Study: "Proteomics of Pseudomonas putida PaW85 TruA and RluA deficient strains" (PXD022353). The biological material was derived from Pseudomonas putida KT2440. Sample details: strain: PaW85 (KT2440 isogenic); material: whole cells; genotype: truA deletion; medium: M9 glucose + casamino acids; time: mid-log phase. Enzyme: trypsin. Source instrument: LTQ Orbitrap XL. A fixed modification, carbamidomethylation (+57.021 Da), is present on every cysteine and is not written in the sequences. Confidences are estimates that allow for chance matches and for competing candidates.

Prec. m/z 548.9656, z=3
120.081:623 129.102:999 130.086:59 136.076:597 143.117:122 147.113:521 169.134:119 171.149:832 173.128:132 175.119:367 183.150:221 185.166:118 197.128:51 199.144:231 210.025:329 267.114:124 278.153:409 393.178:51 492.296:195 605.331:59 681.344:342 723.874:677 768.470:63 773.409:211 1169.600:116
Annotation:
* 147.113 = y1 +K
* 278.153 = y2 +M
* 393.178 = y3 +D
* 605.331 = y5 +VL
* 723.874 = y13^2+
* 773.409 = y14^2+ +V
* 199.144 = b2 +VV
* 129.102 = y1-H2O
* 130.086 = y1-NH3
* 171.149 = a2
Call: VVIRAPESGMVLDMK
Match confidence: 90%
PTMs: none
Formula: C71H125N19O21S2
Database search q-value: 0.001
Protein match: Membrane fusion protein (MFP) family protein (PP_1797, Q88LY0)
Protein positions: 291-305
Organism: Pseudomonas putida
Precursor neutral mass: 1643.875 Da